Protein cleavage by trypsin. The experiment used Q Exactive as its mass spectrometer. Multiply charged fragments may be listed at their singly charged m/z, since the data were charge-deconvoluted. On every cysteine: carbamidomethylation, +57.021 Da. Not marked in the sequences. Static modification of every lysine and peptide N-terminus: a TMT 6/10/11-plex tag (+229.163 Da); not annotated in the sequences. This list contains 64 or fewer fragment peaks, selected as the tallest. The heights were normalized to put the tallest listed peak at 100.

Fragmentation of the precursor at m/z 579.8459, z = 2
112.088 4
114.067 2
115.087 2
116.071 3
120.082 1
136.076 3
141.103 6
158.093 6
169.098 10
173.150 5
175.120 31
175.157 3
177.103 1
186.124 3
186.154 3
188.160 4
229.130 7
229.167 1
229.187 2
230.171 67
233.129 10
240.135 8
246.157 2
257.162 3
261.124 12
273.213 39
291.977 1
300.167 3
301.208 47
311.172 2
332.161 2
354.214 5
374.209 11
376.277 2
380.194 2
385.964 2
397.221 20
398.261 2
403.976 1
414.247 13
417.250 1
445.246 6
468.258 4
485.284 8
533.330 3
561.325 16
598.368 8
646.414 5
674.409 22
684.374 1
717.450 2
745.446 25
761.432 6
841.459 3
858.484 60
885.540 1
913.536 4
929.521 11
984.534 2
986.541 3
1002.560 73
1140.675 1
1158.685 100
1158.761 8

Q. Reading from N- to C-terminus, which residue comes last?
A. That is arginine (R).

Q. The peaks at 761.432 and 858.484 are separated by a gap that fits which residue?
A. The step is 97.052; proline (P) has residue mass 97.053 and matches it.

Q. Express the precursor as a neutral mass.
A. Neutral mass: 1157.677 Da; formula: (m/z − 1.00728) × 2.

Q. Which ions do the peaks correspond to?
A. {"y1 +R": 175.12, "y2 +A": 246.16, "y4 +PA": 414.25, "y5 +A": 485.28, "y6 +L": 598.37, "y7 +Y": 761.43, "y8 +P": 858.48, "b1 +A": 301.21, "b2 +P": 398.26, "b3 +Y": 561.33, "b4 +L": 674.41, "b5 +A": 745.45, "b7 +PA": 913.54, "y1-NH3": 158.09, "y2-NH3": 229.13, "y3-NH3": 300.17, "y4-NH3": 397.22, "y5-NH3": 468.26, "y8-NH3": 841.46, "a1": 273.21, "a3": 533.33, "a4": 646.41, "a5": 717.45, "a7": 885.54, "p": 1158.69, "AP-CO internal": 141.10, "AP internal": 169.10, "PY-CO internal": 233.13, "APA internal": 240.14, "PY internal": 261.12, "APAA internal": 311.17, "PYL internal": 374.21, "PYLA internal": 445.25, "immonium R-NH3": 112.09, "immonium Y": 136.08, "whole tag": 230.17}

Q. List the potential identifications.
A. APYLAPAAR
P(correct): 0.99
Could also be: none

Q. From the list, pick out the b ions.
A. b1, b2, b3, b4, b5 and b7.

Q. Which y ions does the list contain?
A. y1, y2, y4, y5, y6, y7 and y8.

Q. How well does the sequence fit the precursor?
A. The error is +1.1 ppm relative to the theoretical m/z of 579.8453.